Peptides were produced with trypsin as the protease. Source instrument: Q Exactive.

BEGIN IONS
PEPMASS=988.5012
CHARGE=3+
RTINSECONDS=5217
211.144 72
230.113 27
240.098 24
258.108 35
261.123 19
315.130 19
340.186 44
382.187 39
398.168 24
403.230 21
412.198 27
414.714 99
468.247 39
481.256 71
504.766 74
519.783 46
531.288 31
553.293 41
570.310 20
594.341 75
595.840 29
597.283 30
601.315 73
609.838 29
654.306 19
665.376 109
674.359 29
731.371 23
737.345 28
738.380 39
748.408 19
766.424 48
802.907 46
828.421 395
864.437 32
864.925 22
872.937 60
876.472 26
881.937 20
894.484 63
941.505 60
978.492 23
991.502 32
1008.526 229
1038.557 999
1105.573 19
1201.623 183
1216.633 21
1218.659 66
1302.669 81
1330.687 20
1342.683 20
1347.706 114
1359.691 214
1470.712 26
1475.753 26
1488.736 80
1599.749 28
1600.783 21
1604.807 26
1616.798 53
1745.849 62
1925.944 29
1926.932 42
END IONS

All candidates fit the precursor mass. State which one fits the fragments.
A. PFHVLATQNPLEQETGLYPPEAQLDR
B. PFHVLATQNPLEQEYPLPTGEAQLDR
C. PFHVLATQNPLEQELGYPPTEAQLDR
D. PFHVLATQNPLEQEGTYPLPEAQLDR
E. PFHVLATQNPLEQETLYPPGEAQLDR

D fits best. Ion matches (b and y): 31 for A, 26 for B, 26 for C, 36 for D and 27 for E.

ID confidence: 0.99
Fragment annotation:
int. PL	211.144
int. TQ	230.113
int. EQ-H2O	240.098
int. EQ	258.108
int. YP	261.123
int. QEG	315.130
int. PLE	340.186
b3	382.187
y3	403.230
y7 2+	414.714
int. PLEQ	468.247
b4	481.256
b9 2+	504.766
y9 2+	519.783
y4	531.288
b10 2+	553.293
b5	594.341
y10 2+	601.315
b11 2+	609.838
int. PLEQEG	654.306
b6	665.376
b12 2+	674.359
y6	731.371
b13 2+	738.380
b7-H2O	748.408
b7	766.424
b14 2+	802.907
y7	828.421
b16-H2O 2+	872.937
b8-H2O	876.472
b16 2+	881.937
b8	894.484
y8	941.505
y17 2+	978.492
b9-NH3	991.502
b9	1008.526
y9	1038.557
b10	1105.573
y10	1201.623
b11	1218.659
y11	1302.669
b12-NH3	1330.687
b12	1347.706
y12	1359.691
y13-H2O	1470.712
b13	1475.753
y13	1488.736
b14	1604.807
y14	1616.798
y15	1745.849
b17	1925.944
b17 iso1	1926.932